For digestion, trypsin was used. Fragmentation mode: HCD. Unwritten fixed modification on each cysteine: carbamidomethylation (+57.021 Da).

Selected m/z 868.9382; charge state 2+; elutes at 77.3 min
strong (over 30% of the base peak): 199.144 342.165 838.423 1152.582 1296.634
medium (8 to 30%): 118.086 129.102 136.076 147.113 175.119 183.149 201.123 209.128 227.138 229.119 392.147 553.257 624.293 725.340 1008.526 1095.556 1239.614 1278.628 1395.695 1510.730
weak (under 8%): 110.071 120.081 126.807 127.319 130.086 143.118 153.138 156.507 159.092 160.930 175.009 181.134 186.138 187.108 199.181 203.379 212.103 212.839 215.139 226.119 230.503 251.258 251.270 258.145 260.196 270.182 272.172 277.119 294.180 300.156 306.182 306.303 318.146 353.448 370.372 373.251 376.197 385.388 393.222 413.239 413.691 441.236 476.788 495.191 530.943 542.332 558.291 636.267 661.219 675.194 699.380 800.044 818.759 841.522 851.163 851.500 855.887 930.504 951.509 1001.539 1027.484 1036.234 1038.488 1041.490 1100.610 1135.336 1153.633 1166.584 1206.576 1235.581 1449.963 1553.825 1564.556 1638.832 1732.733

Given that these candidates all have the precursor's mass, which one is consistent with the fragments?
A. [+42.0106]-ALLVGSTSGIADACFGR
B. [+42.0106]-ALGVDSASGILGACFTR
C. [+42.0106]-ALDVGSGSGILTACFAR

C = [+42.0106]-ALDVGSGSGILTACFAR.

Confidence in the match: 99%
Peak labels: 120.081 is imm F | 175.119 is y1 | 199.144 is a2 | 201.123 is int. LD-CO | 209.128 is b2-H2O | 215.139 is int. LT | 227.138 is b2 | 229.119 is int. LD | 258.145 is int. SGI | 342.165 is b3 | 376.197 is y3-NH3 | 393.222 is y3 | 413.239 is a4 | 441.236 is b4 | 553.257 is y4 | 624.293 is y5 | 725.340 is y6 | 838.423 is y7 | 951.509 is y8 | 1008.526 is y9 | 1095.556 is y10 | 1152.582 is y11 | 1239.614 is y12 | 1278.628 is y13-H2O | 1296.634 is y13 | 1395.695 is y14 | 1510.730 is y15